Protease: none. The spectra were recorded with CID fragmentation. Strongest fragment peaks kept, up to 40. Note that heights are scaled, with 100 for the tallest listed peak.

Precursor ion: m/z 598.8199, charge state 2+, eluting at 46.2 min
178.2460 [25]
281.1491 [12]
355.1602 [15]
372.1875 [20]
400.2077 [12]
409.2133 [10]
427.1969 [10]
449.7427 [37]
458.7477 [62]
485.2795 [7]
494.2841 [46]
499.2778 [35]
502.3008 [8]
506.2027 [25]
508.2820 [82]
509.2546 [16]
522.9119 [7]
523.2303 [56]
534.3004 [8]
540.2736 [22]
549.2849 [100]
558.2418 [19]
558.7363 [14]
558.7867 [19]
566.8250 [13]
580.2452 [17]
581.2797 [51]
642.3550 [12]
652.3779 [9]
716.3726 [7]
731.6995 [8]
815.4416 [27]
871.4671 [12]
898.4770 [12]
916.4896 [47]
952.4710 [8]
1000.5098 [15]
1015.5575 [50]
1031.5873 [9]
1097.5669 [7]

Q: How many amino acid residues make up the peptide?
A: Peptide length = 10 residues.

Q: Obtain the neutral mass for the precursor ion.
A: 1195.625 Da; that is (m/z − 1.00728) times 2.

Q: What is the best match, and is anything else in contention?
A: VPEGRIYTVY
Probability: 99%

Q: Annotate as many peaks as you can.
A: 281.1491 [y(2)] | 871.4671 [y(7)] | 1000.5098 [y(8)] | 1097.5669 [y(9)] | 549.2849 [y(9)^2] | 652.3779 [b(6)] | 815.4416 [b(7)] | 916.4896 [b(8)] | 458.7477 [b(8)^2] | 1015.5575 [b(9)] | 508.2820 [b(9)^2] | 898.4770 [b(8)-H2O] | 449.7427 [b(8)-H2O^2] | 499.2778 [b(9)-H2O^2] | 534.3004 [int RIYT] | 716.3726 [int PEGRIY]

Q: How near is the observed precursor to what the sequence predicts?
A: Using the theoretical m/z of 598.8191, one obtains an error of +1.3 ppm.

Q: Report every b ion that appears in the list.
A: b6, b7, b8 and b9.